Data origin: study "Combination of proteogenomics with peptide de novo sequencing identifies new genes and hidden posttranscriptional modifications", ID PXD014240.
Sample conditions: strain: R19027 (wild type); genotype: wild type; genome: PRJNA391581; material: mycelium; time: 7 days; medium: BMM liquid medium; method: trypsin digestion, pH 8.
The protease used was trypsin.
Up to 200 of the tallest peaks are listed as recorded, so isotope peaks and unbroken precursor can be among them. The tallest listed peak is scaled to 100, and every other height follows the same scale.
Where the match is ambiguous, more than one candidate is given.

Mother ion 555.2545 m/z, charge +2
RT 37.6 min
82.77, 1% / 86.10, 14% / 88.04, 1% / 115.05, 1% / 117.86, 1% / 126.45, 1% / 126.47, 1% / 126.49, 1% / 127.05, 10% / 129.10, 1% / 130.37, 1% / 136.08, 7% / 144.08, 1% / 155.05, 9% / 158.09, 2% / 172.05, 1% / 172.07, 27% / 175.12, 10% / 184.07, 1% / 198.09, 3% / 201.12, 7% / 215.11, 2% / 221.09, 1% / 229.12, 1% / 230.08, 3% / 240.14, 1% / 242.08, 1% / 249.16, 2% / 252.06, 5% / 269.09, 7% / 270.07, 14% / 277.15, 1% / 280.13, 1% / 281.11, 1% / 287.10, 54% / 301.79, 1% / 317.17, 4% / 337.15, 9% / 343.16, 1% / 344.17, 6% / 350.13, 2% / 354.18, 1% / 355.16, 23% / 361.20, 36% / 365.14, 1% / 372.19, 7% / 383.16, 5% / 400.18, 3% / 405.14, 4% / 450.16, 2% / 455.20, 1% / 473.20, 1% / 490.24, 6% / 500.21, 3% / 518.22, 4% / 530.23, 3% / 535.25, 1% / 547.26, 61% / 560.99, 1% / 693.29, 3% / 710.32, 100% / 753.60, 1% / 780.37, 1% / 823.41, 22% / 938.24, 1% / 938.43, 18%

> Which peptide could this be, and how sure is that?
GNDLYGEWR
Confidence: secure
Could also be: none

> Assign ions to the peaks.
y1 = 175.12; y2 = 361.20; y3 = 490.24; y4 = 547.26; y5 = 710.32; y6 = 823.41; y7 = 938.43; b2 = 172.07; b3 = 287.10; b4 = 400.18; y1-NH3 = 158.09; y2-NH3 = 344.17; y4-NH3 = 530.23; y5-NH3 = 693.29; b2-NH3 = 155.05; b3-H2O = 269.09; b3-NH3 = 270.07; b4-NH3 = 383.16; a2 = 144.08; a4 = 372.19; DL-CO internal = 201.12; YG internal = 221.09; DL internal = 229.12; ND internal = 230.08; LY-CO internal = 249.16; LY internal = 277.15; NDL internal = 343.16; YGE internal = 350.13; L/I immonium = 86.10; D immonium = 88.04; Y immonium = 136.08